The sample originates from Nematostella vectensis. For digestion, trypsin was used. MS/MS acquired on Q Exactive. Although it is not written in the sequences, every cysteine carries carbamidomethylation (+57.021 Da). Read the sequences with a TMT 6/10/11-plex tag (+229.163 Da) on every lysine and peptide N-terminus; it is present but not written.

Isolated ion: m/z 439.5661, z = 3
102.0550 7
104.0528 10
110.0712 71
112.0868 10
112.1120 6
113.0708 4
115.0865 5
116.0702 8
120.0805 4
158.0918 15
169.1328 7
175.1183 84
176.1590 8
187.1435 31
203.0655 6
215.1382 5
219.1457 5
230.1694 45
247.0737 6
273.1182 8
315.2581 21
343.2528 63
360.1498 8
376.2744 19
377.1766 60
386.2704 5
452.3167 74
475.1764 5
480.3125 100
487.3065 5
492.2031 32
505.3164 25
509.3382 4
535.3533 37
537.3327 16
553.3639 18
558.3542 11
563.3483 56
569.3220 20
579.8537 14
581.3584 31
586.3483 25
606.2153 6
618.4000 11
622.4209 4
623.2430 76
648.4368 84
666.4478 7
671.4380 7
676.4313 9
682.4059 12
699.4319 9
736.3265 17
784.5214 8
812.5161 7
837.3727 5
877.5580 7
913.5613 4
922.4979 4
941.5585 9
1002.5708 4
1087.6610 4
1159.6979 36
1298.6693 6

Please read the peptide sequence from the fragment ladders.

With m/z 439.5661 and charge 3+, the precursor has a neutral mass of 1315.676 Da.

y ladder (C-terminus first), start = water + proton (19.018):
y1 175.1183: +156.1005 = R
y3 377.1766: +202.0583 = possibly A + M, or D + S
y4 492.2031: +115.0265 = D
y5 623.2430: +131.0399 = M
y6 736.3265: +113.0835 = L/I
y7 837.3727: +101.0462 = T
Interval from the last y ion to the full peptide (MH+): 479.31 = possibly H + L/I, after taking off the terminal +229.16

b series, read from the N-terminus, starting from a proton (1.007):
b1 343.2528: +342.2455 = L/I with the terminal +229.16
b2 480.3125: +137.0597 = H
b3 581.3584: +101.0459 = T

Partial sequence: LHTLMD[202.0583]R. L stands for leucine or isoleucine, which have the same mass.

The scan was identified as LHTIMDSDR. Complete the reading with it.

202.0583 Da is SD, whose residues add up to 202.059.
Peptide mass: 1315.676 Da (calculated).

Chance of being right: 99%
Peak labels: y1 at 175.1183; y3 at 377.1766; y4 at 492.2031; y5 at 623.2430; y6 at 736.3265; y7 at 837.3727; b1 at 343.2528; b2 at 480.3125; b3 at 581.3584; y1-NH3 at 158.0918; y2-NH3 at 273.1182; y3-NH3 at 360.1498; y4-NH3 at 475.1764; y5-NH3 at 606.2153; b3-H2O at 563.3483; b4-H2O at 676.4313; b6-H2O at 922.4979; a1 at 315.2581; a2 at 452.3167; a3 at 553.3639; int TI-CO at 187.1435; int DS at 203.0655; int TI at 215.1382; int MD at 247.0737; immonium M at 104.0528; immonium H at 110.0712; immonium R-NH3 at 112.0868; tag ion at 230.1694